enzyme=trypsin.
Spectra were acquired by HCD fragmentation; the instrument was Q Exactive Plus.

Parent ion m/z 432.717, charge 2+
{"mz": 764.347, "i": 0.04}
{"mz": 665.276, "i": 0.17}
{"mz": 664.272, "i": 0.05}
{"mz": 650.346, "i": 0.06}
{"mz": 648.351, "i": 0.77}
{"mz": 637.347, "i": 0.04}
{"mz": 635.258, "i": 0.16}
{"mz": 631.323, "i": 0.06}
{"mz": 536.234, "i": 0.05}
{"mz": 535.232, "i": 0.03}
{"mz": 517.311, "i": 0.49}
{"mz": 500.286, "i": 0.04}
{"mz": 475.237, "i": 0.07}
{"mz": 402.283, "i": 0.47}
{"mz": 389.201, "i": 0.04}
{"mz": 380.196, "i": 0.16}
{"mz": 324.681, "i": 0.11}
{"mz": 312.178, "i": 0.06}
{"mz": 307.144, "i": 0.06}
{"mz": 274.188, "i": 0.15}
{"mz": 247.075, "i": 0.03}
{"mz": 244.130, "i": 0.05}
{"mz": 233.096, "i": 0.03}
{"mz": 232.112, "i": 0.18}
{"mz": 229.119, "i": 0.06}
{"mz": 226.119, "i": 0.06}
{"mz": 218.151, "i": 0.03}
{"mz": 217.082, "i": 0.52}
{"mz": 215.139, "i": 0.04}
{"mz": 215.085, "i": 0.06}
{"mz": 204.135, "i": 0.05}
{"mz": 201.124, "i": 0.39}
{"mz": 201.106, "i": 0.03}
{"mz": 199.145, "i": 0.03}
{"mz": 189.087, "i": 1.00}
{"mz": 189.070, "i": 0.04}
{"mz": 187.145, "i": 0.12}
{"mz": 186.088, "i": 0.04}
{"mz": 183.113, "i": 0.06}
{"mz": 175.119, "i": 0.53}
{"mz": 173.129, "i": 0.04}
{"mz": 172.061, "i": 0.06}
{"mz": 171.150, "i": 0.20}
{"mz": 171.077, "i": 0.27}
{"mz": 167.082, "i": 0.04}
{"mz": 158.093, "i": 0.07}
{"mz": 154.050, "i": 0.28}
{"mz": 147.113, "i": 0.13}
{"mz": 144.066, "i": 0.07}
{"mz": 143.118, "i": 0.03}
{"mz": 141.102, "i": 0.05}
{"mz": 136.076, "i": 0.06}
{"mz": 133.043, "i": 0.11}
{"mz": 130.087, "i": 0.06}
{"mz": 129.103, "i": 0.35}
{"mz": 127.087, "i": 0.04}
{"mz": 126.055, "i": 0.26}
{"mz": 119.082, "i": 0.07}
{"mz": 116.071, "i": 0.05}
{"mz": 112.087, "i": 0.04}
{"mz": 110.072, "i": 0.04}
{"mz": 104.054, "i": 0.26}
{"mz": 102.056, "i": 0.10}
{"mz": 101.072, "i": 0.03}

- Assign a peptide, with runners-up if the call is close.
  SEMDKVR (99%)

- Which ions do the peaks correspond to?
  a(2) (189.087), y(5) (648.351), y(1) (175.119), b(2) (217.082), y(4) (517.311), y(3) (402.283), M immonium (104.054), y(6)-H2O^2 (380.196), y(2) (274.188), y(5)^2 (324.681), E immonium (102.056), y(1)-NH3 (158.093), y(5)-NH3 (631.323), internal DK (244.130), R-NH3 immonium (112.087), y(6)^2 (389.201), y(4)-NH3 (500.286), internal MD (247.075)